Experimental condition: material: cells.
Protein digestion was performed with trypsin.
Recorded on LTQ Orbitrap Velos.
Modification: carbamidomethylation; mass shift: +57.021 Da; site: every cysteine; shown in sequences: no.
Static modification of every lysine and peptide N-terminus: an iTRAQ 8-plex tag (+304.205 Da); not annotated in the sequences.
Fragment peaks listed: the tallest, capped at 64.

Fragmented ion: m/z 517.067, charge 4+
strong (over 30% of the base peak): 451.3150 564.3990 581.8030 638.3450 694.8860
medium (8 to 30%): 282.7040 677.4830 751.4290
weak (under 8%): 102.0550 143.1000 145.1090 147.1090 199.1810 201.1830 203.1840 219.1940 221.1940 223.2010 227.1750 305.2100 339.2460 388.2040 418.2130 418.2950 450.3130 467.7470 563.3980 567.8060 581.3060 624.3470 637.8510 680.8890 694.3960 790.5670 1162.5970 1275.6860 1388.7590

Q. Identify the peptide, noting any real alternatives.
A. SGDRDVVEILLLK - secure

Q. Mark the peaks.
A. 102.0550 = immonium E, 199.1810 = int IL-CO, 227.1750 = int IL, 282.7040 = y2++, 305.2100 = intact tag, 339.2460 = y3++, 418.2130 = b5++, 451.3150 = y1, 467.7470 = b6++, 564.3990 = y2, 581.8030 = b8++, 638.3450 = b9++, 677.4830 = y3, 694.8860 = b10++, 751.4290 = b11++, 790.5670 = y4, 1162.5970 = b8, 1275.6860 = b9, 1388.7590 = b10

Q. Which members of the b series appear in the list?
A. b5, b6, b8, b9, b10 and b11.

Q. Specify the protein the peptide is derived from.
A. histone deacetylase (PHATRDRAFT_45431, B7FXN5), residues 551 to 563.